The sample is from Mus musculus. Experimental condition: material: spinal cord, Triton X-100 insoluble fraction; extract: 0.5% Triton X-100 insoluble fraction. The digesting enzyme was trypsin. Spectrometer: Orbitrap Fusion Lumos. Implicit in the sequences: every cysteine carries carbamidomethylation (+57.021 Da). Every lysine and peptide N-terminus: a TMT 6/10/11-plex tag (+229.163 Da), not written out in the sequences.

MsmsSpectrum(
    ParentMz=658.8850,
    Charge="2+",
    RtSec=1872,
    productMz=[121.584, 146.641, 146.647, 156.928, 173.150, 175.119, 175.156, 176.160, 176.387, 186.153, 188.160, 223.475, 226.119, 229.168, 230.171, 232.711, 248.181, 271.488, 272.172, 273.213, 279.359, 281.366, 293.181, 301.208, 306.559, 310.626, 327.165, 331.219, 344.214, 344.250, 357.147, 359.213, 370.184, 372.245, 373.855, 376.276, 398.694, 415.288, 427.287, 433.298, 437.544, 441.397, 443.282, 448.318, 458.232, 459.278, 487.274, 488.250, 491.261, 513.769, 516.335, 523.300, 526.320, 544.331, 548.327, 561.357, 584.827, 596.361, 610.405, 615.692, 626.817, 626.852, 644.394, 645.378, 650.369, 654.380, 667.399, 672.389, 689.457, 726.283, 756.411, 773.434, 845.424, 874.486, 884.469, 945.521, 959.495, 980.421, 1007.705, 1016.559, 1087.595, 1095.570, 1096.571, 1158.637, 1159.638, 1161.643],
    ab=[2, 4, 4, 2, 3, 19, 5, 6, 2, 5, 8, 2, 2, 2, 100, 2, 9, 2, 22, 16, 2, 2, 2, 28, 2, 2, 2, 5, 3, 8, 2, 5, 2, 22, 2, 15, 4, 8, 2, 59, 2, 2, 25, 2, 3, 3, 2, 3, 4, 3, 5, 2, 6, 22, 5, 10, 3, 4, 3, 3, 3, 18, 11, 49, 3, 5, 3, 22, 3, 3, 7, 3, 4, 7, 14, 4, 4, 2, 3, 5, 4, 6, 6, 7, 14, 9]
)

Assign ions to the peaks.
- y1, 376.276
- y2, 433.298
- y3, 548.327
- y4, 645.378
- y5, 773.434
- y6, 874.486
- y7, 945.521
- y8, 1016.559
- b1, 301.208
- b2, 372.245
- b3, 443.282
- b4, 544.331
- b5, 672.389
- b7, 884.469
- y5-NH3, 756.411
- b4-H2O, 526.320
- b5-H2O, 654.380
- a1, 273.213
- a2, 344.250
- a3, 415.288
- a4, 516.335
- a5, 644.394
- prec-NH3(2+), 650.369
- QP internal, 226.119
- TQP internal, 327.165
- intact tag, 230.171

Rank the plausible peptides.
AAATQPDGK [99%]

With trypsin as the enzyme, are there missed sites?
Zero.

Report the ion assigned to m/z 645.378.
At m/z 645.378 the ion is y4, which denotes the last 4 residues (PDGK), charge 1+.

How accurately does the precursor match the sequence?
From the calculated m/z, 658.8824, an error of +4.0 ppm follows.

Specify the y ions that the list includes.
y1, y2, y3, y4, y5, y6, y7 and y8.